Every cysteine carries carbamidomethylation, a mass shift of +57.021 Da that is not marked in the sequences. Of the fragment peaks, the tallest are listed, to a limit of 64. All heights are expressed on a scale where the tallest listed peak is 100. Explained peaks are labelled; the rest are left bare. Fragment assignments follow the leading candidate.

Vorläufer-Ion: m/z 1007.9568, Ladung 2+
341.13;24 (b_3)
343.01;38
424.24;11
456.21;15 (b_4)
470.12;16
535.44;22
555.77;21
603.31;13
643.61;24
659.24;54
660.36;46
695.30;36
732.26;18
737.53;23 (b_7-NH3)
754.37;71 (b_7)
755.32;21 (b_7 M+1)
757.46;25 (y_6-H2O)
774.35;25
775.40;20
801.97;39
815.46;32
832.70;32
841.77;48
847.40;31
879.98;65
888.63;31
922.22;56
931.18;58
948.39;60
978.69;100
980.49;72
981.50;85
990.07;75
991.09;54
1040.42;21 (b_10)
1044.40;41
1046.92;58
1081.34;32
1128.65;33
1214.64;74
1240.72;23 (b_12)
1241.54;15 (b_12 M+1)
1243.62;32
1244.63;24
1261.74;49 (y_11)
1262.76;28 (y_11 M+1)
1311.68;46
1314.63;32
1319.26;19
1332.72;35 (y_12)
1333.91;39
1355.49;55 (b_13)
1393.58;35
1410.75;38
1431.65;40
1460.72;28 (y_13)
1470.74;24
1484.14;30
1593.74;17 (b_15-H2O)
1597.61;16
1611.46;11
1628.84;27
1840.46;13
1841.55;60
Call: (+26.02)-DAQDVQASQAEADQQQTR
Confidence in the match: highly likely, 90%
Other possibilities: none close
Modifications: an acetaldehyde adduct on the N-terminus
Mass error: +0.1 ppm
Cleavages seen: 8 of 17
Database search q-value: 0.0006
Measured neutral mass: 2013.899 Da
Order not shown by the fragments: D1-Q3, S8-A10, E11-A12, Q14-R18

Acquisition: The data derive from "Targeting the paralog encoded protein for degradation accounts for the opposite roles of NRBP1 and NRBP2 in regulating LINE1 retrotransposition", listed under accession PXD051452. Sample source (organism): Homo sapiens. Sample details: strain: MCF-7; material: cells; extract: immunoprecipitate, in-gel trypsin digest. The enzyme used for digestion was trypsin. Low-resolution MS/MS; allow 0.5 m/z on fragment masses.